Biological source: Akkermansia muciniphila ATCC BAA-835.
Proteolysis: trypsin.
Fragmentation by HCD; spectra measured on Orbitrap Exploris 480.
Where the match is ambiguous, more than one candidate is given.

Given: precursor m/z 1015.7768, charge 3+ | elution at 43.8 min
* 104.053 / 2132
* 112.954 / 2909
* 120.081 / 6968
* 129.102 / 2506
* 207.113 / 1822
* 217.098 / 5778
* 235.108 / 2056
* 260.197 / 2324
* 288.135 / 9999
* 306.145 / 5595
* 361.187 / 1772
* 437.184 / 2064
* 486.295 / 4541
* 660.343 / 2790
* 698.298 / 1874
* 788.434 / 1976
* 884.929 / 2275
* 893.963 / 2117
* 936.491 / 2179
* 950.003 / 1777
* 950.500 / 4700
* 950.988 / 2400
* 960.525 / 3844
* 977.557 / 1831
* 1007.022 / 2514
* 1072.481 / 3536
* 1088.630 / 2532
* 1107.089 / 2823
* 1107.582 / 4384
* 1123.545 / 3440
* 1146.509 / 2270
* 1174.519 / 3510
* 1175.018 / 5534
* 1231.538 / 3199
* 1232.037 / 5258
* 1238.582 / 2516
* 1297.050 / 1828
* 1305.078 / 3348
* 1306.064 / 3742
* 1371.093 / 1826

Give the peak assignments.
[(260.197, "y2+ +IK"), (486.295, "y4+ +PE"), (660.343, "y5+ +C[Propionamide]"), (788.434, "y6+ +K"), (1123.545, "y9+ +GYD"), (1238.582, "y10+ +D"), (884.929, "y15++"), (1072.481, "y18++ +DEM"), (1174.519, "y20++ +GF"), (1231.538, "y21++ +N"), (1305.078, "y22++ +F"), (235.108, "b2+ +FS"), (306.145, "b3+ +A"), (437.184, "b4+ +M"), (698.298, "b6+ +FN"), (129.102, "y1-H2O+"), (217.098, "b2-H2O+"), (288.135, "b3-H2O+"), (207.113, "a2+"), (104.053, "immonium M"), (120.081, "immonium F"), (1175.018, "y20++ iso1"), (1232.037, "y21++ iso1")]

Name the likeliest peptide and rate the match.
#1 FSAMFNGFDEMAMTNLDGYDKC[Propionamide]PEIK (0.90)

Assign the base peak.
The signal at m/z 288.135 corresponds to b3-H2O+, namely the first 3 residues (FSA), charge 1+ after loss of water.

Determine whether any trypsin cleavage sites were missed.
missed=1; after K21.

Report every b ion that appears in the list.
b2, b3, b4 and b6.